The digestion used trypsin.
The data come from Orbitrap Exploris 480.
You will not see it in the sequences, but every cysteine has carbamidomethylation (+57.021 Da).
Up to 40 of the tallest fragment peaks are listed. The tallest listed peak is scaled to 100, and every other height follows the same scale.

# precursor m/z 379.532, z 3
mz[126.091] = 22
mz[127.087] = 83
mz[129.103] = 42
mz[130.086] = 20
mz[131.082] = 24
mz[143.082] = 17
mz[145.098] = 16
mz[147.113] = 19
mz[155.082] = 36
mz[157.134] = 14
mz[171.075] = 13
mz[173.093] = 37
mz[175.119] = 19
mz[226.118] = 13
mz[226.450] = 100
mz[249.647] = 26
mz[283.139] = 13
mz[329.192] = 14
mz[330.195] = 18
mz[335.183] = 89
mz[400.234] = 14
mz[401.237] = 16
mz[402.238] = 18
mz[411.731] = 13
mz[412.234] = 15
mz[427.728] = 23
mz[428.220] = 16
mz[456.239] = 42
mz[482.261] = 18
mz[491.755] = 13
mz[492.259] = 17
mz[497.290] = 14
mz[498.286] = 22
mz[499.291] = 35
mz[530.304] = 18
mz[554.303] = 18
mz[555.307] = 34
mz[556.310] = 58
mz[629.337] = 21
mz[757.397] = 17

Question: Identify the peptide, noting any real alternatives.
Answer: {"GPAGPQGPRGDK": 0.99}

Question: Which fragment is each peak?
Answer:
| m/z | ion |
|---|---|
| 127.09 | a2 |
| 129.10 | y1-H2O |
| 456.24 | y9++ |
| 155.08 | b2 |
| 427.73 | y8++ |
| 629.34 | y6 |
| 130.09 | y1-NH3 |
| 147.11 | y1 |
| 554.30 | y5-H2O |
| 757.40 | y7 |
| 283.14 | b4 |
| 491.76 | y10++ |
| 226.12 | b3 |

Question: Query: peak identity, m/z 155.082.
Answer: m/z 155.082: b2, the first 2 residues (GP), charge 1+.